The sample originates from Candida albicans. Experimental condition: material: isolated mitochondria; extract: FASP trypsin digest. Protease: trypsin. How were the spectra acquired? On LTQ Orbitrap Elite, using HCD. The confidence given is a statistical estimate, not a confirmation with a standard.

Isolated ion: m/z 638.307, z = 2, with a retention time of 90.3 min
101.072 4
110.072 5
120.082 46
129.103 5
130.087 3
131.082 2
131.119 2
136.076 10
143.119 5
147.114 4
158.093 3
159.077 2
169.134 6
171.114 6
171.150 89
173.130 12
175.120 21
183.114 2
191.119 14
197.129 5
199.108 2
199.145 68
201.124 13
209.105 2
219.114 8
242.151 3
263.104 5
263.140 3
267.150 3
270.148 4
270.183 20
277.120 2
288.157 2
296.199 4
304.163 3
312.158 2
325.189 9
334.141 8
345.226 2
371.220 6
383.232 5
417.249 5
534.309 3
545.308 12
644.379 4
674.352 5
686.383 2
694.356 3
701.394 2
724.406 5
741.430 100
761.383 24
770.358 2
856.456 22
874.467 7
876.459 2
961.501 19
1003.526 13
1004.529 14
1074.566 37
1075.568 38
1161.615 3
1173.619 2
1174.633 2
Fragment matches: 101.072 = immonium Q; 120.082 = immonium F; 129.103 = y1-H2O; 130.087 = y1-NH3; 131.082 = a2; 147.114 = y1; 159.077 = b2; 304.163 = y5^2+; 694.356 = y6
First choice: SAFFESFANQK
Reliability: highly likely
Modified residues: none
Elemental formula: C59H82N14O18
Cleavages seen: 4 of 10
From protein: Nucleoporin Nup120/160 beta-propeller domain-containing protein (CAALFM_C401660WA, A0A1D8PLF7)
Residues: 535-545
Precursor neutral mass: 1274.599 Da
Probable co-eluting peptide: VVAFDPVQIER [z=2] - 175.120 = y1; 199.145 = b2; 270.183 = b3; 417.249 = b4; 545.308 = y4; 741.430 = y6; 856.456 = b8; 1003.526 = y8; 1173.619 = y10